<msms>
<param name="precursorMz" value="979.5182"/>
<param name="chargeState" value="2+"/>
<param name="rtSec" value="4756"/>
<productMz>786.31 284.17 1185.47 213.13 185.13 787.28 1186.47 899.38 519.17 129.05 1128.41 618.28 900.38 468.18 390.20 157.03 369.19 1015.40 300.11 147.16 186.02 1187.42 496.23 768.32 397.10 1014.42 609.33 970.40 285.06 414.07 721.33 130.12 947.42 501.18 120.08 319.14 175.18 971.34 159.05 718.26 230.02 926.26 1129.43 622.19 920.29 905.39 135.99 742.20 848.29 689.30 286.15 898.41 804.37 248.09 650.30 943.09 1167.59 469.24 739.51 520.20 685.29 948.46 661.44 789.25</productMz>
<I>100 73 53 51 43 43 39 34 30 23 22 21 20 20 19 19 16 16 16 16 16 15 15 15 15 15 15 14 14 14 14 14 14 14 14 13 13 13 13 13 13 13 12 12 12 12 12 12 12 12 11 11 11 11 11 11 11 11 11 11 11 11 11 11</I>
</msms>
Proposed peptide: LVAIDNFGNDLPAVEAATK
Chance of being right: 0.99
Elemental formula: C87H140N22O29; Calculated mass: 1957.0157 Da; Error: +3.2 ppm; Matched intensity: 64%; Bond coverage: 15 of 18
Labelled peaks: y1 at 147.16, y2 at 248.09, y3 at 319.14, y4 at 390.20, y5 at 519.17, y6 at 618.28, y7 at 689.30, y8 at 786.31, y9 at 899.38, y10 at 1014.42, y11 at 1128.41, y12 at 1185.47, b2 at 213.13, b3 at 284.17, b4 at 397.10, y1-H2O at 129.05, y2-H2O at 230.02, y5-H2O at 501.18, y8-H2O at 768.32, b6-NH3 at 609.33, b9-H2O at 926.26, a2 at 185.13, a4 at 369.19, precursor-H2O²⁺ at 970.40, immonium F at 120.08, y5+i at 520.20, y8+i at 787.28, y9+i at 900.38, y11+i at 1129.43, y12+i at 1186.47

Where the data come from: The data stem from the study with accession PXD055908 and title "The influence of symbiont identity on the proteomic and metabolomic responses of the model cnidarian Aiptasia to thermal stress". Material from Exaiptasia diaphana was analysed. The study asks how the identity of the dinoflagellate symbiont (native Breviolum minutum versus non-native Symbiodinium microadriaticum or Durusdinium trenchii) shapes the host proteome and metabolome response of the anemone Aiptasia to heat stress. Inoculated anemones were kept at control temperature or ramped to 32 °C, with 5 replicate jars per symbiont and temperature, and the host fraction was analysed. Proteins were subjected to digestion with trypsin. Setup: Orbitrap Fusion Lumos, HCD. Fragments were measured at unit resolution, so match them within 0.5 m/z.